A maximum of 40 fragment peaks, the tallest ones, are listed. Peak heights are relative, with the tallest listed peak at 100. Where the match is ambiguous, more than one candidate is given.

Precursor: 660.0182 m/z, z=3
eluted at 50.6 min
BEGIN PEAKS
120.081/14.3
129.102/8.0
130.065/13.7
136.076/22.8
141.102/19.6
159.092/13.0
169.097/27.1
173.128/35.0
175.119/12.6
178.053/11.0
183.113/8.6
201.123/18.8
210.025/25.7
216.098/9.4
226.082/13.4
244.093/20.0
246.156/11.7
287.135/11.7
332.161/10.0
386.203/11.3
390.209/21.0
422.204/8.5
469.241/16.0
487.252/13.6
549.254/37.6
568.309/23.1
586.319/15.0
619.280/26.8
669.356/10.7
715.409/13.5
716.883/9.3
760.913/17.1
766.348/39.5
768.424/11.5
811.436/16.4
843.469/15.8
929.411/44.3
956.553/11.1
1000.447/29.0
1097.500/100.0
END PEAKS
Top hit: ENLTAQVEHLQAAVVEAR 0.90
Modifications: none | Error: +2.4 ppm | Bonds covered: 8 of 17 | Protein: Centrosome-associated protein CEP250 (CEP250, Q9BV73) | Residues: 1351-1368 | Taxon: Homo sapiens | Observed mass: 1977.033 Da | Residues whose order the peaks leave open: E1-N2, A5-H9, A12-E16
Peak identities: y1 +R (175.119) | y2 +A (246.156) | y7 (715.409) | y8 +Q (843.469) | y9 +L (956.553) | y14++ (760.913) | y15++ +T (811.436) | b2 +EN (244.093) | y13-NH3++ (716.883) | b2-H2O (226.082) | a2 (216.098)

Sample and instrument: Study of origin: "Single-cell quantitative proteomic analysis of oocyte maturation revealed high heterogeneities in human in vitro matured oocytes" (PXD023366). This sample is of Homo sapiens origin. Experimental condition: material: oocyte (single cell); time: germinal vesicle stage; treatment: none (immature). Digest: trypsin. The peptide ions were fragmented by HCD; the mass spectrometer was Q Exactive HF.